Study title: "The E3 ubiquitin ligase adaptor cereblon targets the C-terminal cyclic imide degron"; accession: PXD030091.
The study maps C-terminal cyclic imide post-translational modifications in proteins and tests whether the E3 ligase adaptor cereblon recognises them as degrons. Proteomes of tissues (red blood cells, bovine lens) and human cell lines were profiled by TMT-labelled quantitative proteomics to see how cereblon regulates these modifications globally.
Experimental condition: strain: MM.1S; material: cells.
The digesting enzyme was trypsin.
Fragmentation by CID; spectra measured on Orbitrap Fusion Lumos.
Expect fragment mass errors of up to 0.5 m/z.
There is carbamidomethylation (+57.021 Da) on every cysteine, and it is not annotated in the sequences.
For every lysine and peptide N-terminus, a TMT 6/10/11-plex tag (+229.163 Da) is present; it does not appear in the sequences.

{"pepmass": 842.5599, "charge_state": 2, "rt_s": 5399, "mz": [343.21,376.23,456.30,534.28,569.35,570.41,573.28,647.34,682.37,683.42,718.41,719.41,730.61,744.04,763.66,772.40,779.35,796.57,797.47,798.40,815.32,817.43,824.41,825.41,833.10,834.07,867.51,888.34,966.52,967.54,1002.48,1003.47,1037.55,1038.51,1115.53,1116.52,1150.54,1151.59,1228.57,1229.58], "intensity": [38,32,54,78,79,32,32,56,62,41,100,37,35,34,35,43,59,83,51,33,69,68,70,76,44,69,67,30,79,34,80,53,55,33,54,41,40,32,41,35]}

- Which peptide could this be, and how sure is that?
  LILLNAVALSAK (prob. 0.99)

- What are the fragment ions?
  b1 343.21
y1 376.23
b2 456.30
y3 534.28
b3 569.35
b3 isotope 570.41
y4 647.34
b4 682.37
y5 718.41
y5 isotope 719.41
b5 796.57
b5 isotope 797.47
y6 817.43
b6 867.51
y7 888.34
b7 966.52
b7 isotope 967.54
y8 1002.48
y8 isotope 1003.47
b8 1037.55
b8 isotope 1038.51
y9 1115.53
y9 isotope 1116.52
y10 1228.57
y10 isotope 1229.58

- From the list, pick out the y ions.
  y1, y3, y4, y5, y6, y7, y8, y9 and y10.

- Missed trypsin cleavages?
  No.

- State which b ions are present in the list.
  b1, b2, b3, b4, b5, b6, b7 and b8.

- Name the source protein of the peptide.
  Factor XIIa inhibitor (P50448, Bos taurus), residues 261 to 272; number of other genes with the same peptide: 1.